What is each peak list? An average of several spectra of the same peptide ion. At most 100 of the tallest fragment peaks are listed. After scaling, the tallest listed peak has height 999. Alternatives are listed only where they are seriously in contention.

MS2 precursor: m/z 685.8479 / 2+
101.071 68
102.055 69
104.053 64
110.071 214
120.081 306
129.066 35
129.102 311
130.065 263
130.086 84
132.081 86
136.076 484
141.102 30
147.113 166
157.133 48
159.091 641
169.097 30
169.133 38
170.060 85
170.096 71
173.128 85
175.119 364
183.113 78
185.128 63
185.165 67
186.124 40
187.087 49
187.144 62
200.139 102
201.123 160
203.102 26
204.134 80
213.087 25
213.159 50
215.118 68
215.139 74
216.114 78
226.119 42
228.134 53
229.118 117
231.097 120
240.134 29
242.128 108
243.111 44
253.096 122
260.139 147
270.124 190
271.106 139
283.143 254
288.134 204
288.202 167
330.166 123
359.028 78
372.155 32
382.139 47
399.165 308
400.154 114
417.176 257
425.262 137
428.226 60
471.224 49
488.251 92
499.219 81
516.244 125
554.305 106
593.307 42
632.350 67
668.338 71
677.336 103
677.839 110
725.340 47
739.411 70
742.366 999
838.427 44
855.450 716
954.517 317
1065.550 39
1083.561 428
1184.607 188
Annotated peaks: [(175.12, "y(1)+"), (288.20, "y(2)+"), (425.26, "y(3)+"), (554.31, "y(4)+"), (742.37, "y(6)+"), (855.45, "y(7)+"), (428.23, "y(7)++"), (954.52, "y(8)+"), (1083.56, "y(9)+"), (1184.61, "y(10)+"), (288.13, "b(2)+"), (417.18, "b(3)+"), (516.24, "b(4)+"), (725.34, "y(6)-NH3+"), (838.43, "y(7)-NH3+"), (1065.55, "y(9)-H2O+"), (270.12, "b(2)-H2O+"), (399.17, "b(3)-H2O+"), (668.34, "b(6)-H2O+"), (260.14, "a(2)+"), (488.25, "a(4)+"), (677.34, "p-NH3++"), (185.17, "VI-CO internal"), (201.12, "EV-CO internal"), (203.10, "TE-CO internal"), (213.09, "TE-H2O internal"), (213.16, "VI internal"), (229.12, "EV internal"), (231.10, "TE internal"), (330.17, "TEV internal"), (102.06, "imm. E"), (104.05, "imm. M"), (110.07, "imm. H"), (159.09, "imm. W"), (677.84, "p-NH3++ isotope")]
Best match: WTEVIGMEHIR
Reliability: secure, 99%
PTMs: none
Elemental formula: C61H95N17O17S
Calculated monoisotopic mass: 1369.6813 Da
From protein: Lipid A biosynthesis lauroyltransferase (lpxL, P0ACV0)

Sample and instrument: Source organism: Escherichia coli. Spectra were acquired by HCD fragmentation.